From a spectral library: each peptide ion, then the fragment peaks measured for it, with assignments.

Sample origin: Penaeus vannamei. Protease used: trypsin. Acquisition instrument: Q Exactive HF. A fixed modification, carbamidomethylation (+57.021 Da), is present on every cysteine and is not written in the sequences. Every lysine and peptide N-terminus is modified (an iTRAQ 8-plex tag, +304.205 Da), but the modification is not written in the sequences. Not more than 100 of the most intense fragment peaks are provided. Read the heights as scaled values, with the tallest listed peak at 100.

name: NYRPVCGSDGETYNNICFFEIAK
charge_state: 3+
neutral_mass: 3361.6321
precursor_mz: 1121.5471
mzs: [110.071, 126.055, 133.042, 136.075, 138.055, 139.086, 141.093, 143.099, 145.099, 147.109, 149.116, 157.096, 159.090, 159.103, 163.111, 168.065, 171.075, 175.119, 185.091, 201.181, 203.102, 203.183, 204.086, 205.190, 219.192, 221.194, 223.200, 253.079, 277.116, 280.110, 304.149, 305.207, 308.105, 323.216, 376.241, 404.273, 418.294, 419.248, 450.309, 451.314, 489.324, 522.352, 532.331, 562.264, 582.312, 584.220, 590.338, 604.350, 635.435, 639.856, 647.389, 675.373, 677.328, 717.436, 718.898, 738.423, 742.462, 756.357, 760.477, 764.481, 770.361, 798.869, 804.911, 811.878, 820.885, 839.419, 895.966, 902.404, 909.405, 911.555, 923.409, 934.536, 951.418, 959.929, 965.950, 979.954, 1007.942, 1008.439, 1009.459, 1016.949, 1029.489, 1058.620, 1059.505, 1063.998, 1070.591, 1073.006, 1073.491, 1092.499, 1101.513, 1108.002, 1139.516, 1153.497, 1180.541, 1207.658, 1218.650, 1220.635, 1242.485, 1353.650, 1354.676, 1365.093]
intensities: [27, 14, 8, 28, 32, 14, 30, 21, 35, 24, 13, 9, 18, 8, 17, 18, 8, 16, 8, 59, 100, 31, 39, 17, 49, 26, 13, 23, 9, 11, 15, 34, 9, 17, 37, 19, 13, 16, 7, 85, 16, 68, 12, 7, 9, 9, 12, 80, 34, 23, 8, 24, 47, 47, 10, 13, 9, 8, 20, 22, 35, 10, 30, 14, 22, 14, 16, 10, 9, 29, 41, 7, 8, 61, 15, 31, 10, 18, 8, 62, 27, 19, 9, 14, 7, 10, 17, 12, 14, 12, 9, 12, 12, 8, 28, 8, 7, 19, 10, 10]
ann: [null, null, "imm(C(cam))", "imm(Y)", null, null, null, null, null, null, null, null, null, null, null, null, null, null, null, null, null, null, null, null, null, null, null, null, null, null, null, null, null, null, null, null, null, "b1+", null, "y1+", null, "y2+", null, null, "b2+", "int(CFFE)", null, null, "y3+", null, null, null, "b9++", null, null, "b3+", null, null, null, "y4+", "b11++", null, null, "b12-H2O++", "b12++", null, null, "b13++", null, "y5+", null, "b5+", null, null, null, null, "b15-NH3++", "b15-NH3++ 13C", null, null, null, "y6+", null, "b16-H2O++", null, "b16++", null, null, null, null, null, null, null, null, "y7+", "b8-H2O+", null, "b9+", null, null]
Estimated confidence: 0.99

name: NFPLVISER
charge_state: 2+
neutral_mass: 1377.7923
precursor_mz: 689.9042
mzs: [110.072, 112.087, 130.065, 136.076, 139.087, 141.093, 143.101, 143.111, 145.099, 145.110, 147.110, 149.117, 158.080, 158.093, 159.091, 159.104, 160.088, 161.111, 163.098, 163.111, 175.119, 188.150, 201.182, 203.184, 205.190, 211.144, 217.082, 219.193, 221.194, 223.201, 253.079, 259.093, 269.125, 287.134, 304.224, 305.208, 310.212, 318.178, 332.191, 344.170, 348.137, 358.173, 362.231, 374.168, 374.231, 390.300, 391.193, 391.256, 392.242, 410.748, 418.292, 419.250, 423.297, 445.256, 451.313, 504.276, 523.282, 538.327, 561.301, 565.310, 566.322, 576.328, 602.374, 603.349, 632.338, 635.357, 636.370, 661.419, 662.357, 671.399, 680.894, 681.389, 716.430, 745.421, 749.453, 776.460, 813.484, 813.647, 820.490, 858.507, 875.526, 889.513, 907.518, 960.552, 970.532, 988.602, 989.546, 1057.579, 1058.568, 1074.595, 1076.580, 1160.613, 1162.609, 1216.666, 1217.655, 1218.682, 1220.689, 1234.695, 1236.691, 1238.685]
intensities: [8, 8, 5, 14, 8, 13, 19, 9, 29, 6, 12, 6, 4, 9, 10, 4, 6, 6, 5, 17, 88, 5, 60, 8, 5, 10, 6, 32, 7, 5, 9, 16, 6, 5, 7, 25, 12, 5, 5, 7, 9, 6, 4, 6, 9, 10, 10, 6, 13, 4, 80, 64, 5, 5, 8, 7, 12, 26, 7, 4, 27, 7, 6, 8, 10, 5, 14, 5, 10, 5, 7, 24, 6, 21, 9, 14, 59, 4, 5, 12, 16, 6, 4, 29, 5, 5, 17, 9, 13, 97, 100, 19, 14, 4, 5, 15, 9, 12, 45, 34]
ann: [null, "imm(R-NH3)", null, null, null, null, null, null, null, null, null, null, null, "y1-NH3+", null, null, null, null, null, null, "y1+", null, null, null, null, null, null, null, null, null, null, null, null, "y2-NH3+", null, null, "int(PLV)", null, null, null, null, null, null, "y3-NH3+", null, null, "y3+", "a1+", null, null, null, null, "int(PLVI)", null, null, "y4+", null, "a2+", null, null, "b2+", null, null, "y5+", null, null, null, null, null, null, "p-H2O++", "p-NH3++", "y6+", null, null, "b4+", "y7+", null, null, "b5-NH3+", "b5+", null, null, "y8+", null, "b6+", null, null, null, null, null, null, null, null, null, null, null, null, null, null]
Estimated confidence: 0.99

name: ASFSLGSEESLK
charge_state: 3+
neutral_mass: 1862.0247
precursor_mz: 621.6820
mzs: [102.055, 110.071, 127.087, 129.102, 132.102, 136.075, 141.093, 143.101, 145.099, 145.111, 147.110, 149.116, 155.081, 156.075, 157.097, 159.104, 162.095, 163.111, 173.128, 175.119, 188.146, 199.071, 201.123, 201.182, 203.183, 209.092, 217.082, 219.192, 221.194, 226.155, 231.170, 254.149, 256.093, 257.154, 259.090, 284.124, 293.193, 303.144, 305.208, 306.689, 307.190, 335.152, 337.186, 340.188, 349.733, 363.231, 363.733, 376.244, 385.244, 414.258, 417.217, 420.233, 427.751, 428.254, 428.754, 434.246, 435.243, 445.267, 451.314, 452.324, 463.278, 476.779, 477.278, 485.308, 491.274, 491.792, 496.284, 496.785, 504.793, 505.289, 505.791, 513.301, 532.325, 541.327, 564.403, 578.262, 584.370, 604.360, 605.355, 610.344, 612.373, 613.375, 651.431, 679.368, 697.376, 703.423, 725.460, 726.459, 780.469, 810.464, 827.501, 854.500, 855.503, 856.503, 867.481, 898.379, 936.505, 1009.574, 1010.571, 1083.559]
intensities: [24, 32, 8, 31, 17, 18, 15, 15, 18, 7, 19, 6, 96, 6, 15, 9, 20, 9, 13, 14, 19, 13, 6, 36, 13, 11, 13, 46, 14, 41, 21, 79, 7, 49, 7, 8, 8, 7, 24, 37, 59, 8, 14, 14, 9, 21, 30, 62, 54, 9, 7, 8, 27, 73, 97, 8, 11, 7, 100, 17, 11, 12, 21, 14, 13, 13, 10, 12, 6, 36, 74, 70, 8, 14, 25, 9, 16, 19, 8, 16, 48, 62, 34, 27, 41, 15, 30, 48, 14, 15, 10, 24, 77, 92, 15, 7, 14, 11, 27, 8]
ann: ["imm(E)", null, null, null, null, null, null, null, null, null, null, null, null, null, null, null, null, null, null, null, null, null, null, null, null, null, null, null, null, null, null, null, null, null, null, null, null, null, "tag ion", null, null, null, null, null, null, null, null, "b1+", null, null, null, null, null, null, null, null, null, "b2-H2O+", "y1+", null, "b2+", null, null, null, null, null, null, null, null, null, null, null, null, null, "y2+", null, null, null, null, "b3+", null, null, "y3+", "b4-H2O+", "b4+", null, null, null, "y4+", "b5+", null, null, null, null, "b6+", null, "b7-H2O+", null, null, "b8+"]
Estimated confidence: 0.99

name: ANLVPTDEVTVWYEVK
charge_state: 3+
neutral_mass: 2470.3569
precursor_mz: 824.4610
mzs: [102.055, 110.071, 130.065, 132.080, 133.043, 136.076, 139.086, 141.093, 143.099, 145.099, 145.110, 147.110, 149.116, 157.097, 159.091, 161.110, 163.111, 169.097, 173.128, 175.120, 183.112, 201.123, 201.182, 203.184, 205.189, 219.193, 221.194, 223.201, 233.131, 245.078, 253.078, 286.154, 293.112, 296.122, 303.192, 305.128, 305.209, 314.134, 322.154, 323.219, 350.149, 376.246, 415.181, 418.293, 420.234, 433.265, 434.250, 443.176, 450.311, 451.315, 469.253, 479.191, 490.291, 514.254, 542.244, 548.287, 550.384, 564.321, 565.356, 566.344, 575.380, 603.375, 607.268, 620.339, 622.339, 624.304, 625.282, 633.382, 643.283, 646.379, 661.382, 663.860, 672.865, 674.451, 679.427, 685.414, 695.356, 697.379, 701.438, 702.443, 724.353, 731.367, 733.424, 745.449, 774.381, 796.449, 802.434, 804.451, 815.445, 842.491, 1015.576, 1016.566, 1028.571, 1127.628, 1144.611, 1228.692, 1243.689, 1326.718, 1344.643, 1443.791]
intensities: [2, 7, 5, 3, 3, 11, 3, 5, 5, 7, 3, 5, 2, 2, 34, 3, 4, 2, 3, 4, 4, 4, 18, 8, 4, 19, 6, 3, 2, 3, 7, 2, 3, 3, 6, 3, 9, 10, 6, 3, 4, 7, 5, 4, 5, 3, 5, 25, 3, 41, 4, 3, 8, 3, 5, 5, 20, 2, 3, 3, 5, 27, 3, 3, 3, 2, 27, 3, 3, 3, 8, 3, 5, 4, 18, 2, 3, 4, 6, 100, 3, 3, 4, 3, 2, 4, 4, 8, 4, 22, 6, 3, 18, 2, 12, 3, 3, 8, 4, 2]
ann: ["imm(E)", null, null, null, null, "imm(Y)", null, null, null, null, null, null, null, null, "imm(W)", null, null, null, "int(VT-CO)", null, "int(VT-H2O)", "int(VT)", null, null, null, null, null, null, null, "int(DE)", null, "int(VW)", "int(YE)", "int(PTD-H2O)", null, null, "tag ion", "int(PTD)", "int(WY-CO)", null, "int(WY)", "b1+", null, null, null, null, null, "int(PTDE)", null, "y1+", null, "int(WYE)", "b2+", null, "int(PTDEV)", null, "y2+", "y6++", null, null, "a3+", "b3+", null, null, null, null, null, null, null, null, null, null, null, "a4+", "y3+", "b4-NH3+", null, null, null, "b4+", null, null, null, null, null, null, null, null, null, "y4+", "b7+", null, "y5+", "y6+", "b8+", "y7+", "b9+", "b10-H2O+", null, "b11+"]
Estimated confidence: 0.99